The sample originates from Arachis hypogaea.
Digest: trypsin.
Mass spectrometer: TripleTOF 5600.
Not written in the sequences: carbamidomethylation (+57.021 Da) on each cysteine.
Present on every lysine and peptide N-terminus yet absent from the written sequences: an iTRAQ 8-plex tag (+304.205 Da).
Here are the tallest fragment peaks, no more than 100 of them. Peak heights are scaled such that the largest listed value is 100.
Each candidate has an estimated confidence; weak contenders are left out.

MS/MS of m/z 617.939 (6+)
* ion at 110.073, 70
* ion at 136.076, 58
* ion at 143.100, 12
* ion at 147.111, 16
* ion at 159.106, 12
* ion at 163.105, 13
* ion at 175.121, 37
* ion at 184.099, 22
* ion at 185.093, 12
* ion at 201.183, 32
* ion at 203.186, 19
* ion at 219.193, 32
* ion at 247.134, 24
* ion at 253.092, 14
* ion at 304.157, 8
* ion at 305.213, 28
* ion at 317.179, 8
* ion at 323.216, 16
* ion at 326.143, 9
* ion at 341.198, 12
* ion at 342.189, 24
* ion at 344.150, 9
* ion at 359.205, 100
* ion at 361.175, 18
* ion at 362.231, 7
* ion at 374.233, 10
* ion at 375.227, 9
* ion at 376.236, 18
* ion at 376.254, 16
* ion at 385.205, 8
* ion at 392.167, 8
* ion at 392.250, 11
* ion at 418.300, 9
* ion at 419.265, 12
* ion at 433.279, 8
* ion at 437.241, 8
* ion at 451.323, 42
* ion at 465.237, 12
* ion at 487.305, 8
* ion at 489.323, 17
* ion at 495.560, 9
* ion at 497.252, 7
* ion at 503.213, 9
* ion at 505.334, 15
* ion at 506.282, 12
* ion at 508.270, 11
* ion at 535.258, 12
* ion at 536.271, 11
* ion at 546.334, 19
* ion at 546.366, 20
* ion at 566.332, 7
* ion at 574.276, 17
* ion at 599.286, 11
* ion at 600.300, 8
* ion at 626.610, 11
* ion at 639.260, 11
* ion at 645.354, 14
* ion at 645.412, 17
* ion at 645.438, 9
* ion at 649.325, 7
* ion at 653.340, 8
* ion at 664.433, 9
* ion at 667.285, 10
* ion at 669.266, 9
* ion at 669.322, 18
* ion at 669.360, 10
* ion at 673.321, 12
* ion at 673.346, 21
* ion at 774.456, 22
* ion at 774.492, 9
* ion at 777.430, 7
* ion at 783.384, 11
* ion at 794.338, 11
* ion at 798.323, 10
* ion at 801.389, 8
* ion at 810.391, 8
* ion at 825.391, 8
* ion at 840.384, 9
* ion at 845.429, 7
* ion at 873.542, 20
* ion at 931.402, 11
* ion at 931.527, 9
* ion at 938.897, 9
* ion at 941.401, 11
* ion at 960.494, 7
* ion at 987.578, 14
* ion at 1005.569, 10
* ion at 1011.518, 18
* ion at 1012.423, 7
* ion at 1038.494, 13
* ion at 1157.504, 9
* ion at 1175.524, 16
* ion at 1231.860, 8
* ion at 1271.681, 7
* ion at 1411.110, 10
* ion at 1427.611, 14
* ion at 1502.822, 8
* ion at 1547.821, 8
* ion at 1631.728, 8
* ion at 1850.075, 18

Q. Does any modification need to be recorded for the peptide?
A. No modifications to list.

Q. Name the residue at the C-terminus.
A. R, that is, arginine.

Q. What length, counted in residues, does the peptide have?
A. 27 amino acid residues.

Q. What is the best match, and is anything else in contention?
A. CAHHNNHHDGFMNFMHRDEEVNYFPSR
Chance of being right: 99%

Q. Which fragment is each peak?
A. 110.07 = immonium H | 136.08 = immonium Y | 175.12 = y1+ | 305.21 = intact tag | 341.20 = y3-H2O+ | 359.21 = y3+ | 437.24 = a1+ | 465.24 = b1+ | 495.56 = b10+++ | 497.25 = y8-H2O++ | 503.21 = int. HHNN | 536.27 = b2+ | 645.35 = a3+ | 669.32 = y5+ | 673.35 = b3+ | 783.38 = y6+ | 810.39 = b4+ | 840.38 = y13++ | 938.90 = b13++ | 1012.42 = b14++ | 1038.49 = b6+ | 1175.52 = b7+ | 1411.11 = b20++ | 1427.61 = b9+ | 1631.73 = b11+